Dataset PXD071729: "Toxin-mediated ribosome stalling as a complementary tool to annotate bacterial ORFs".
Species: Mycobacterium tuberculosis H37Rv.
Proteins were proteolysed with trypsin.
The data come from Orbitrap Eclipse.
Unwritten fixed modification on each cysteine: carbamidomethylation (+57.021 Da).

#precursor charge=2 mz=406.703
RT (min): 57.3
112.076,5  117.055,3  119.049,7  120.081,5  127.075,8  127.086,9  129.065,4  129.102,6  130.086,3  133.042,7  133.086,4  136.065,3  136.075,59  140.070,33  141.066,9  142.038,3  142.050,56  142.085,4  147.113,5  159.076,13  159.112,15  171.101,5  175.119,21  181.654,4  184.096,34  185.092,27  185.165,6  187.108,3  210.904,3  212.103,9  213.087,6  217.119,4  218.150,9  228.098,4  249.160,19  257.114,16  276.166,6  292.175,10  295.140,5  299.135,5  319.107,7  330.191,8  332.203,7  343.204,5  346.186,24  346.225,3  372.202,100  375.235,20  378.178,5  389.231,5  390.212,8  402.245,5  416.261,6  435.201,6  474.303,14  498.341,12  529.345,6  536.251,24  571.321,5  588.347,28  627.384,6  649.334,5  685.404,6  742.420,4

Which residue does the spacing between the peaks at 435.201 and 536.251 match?
Here the gap is 101.050, a match for threonine (T) with its residue mass of 101.048.

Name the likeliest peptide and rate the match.
YLTGCAK, near certain, 99%

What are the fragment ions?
[(129.102, "y1-H2O"), (130.086, "y1-NH3"), (133.042, "C(cam) immonium"), (136.075, "Y immonium"), (147.113, "y1"), (218.150, "y2"), (249.160, "a2"), (378.178, "y3"), (435.201, "y4"), (536.251, "y5"), (649.334, "y6")]
Probably co-isolated: AGPNVVTR [z=2] - b2 129.065, y1 175.119, y2 276.166, y3 375.235, y4 474.303, y5 588.347, y7 742.420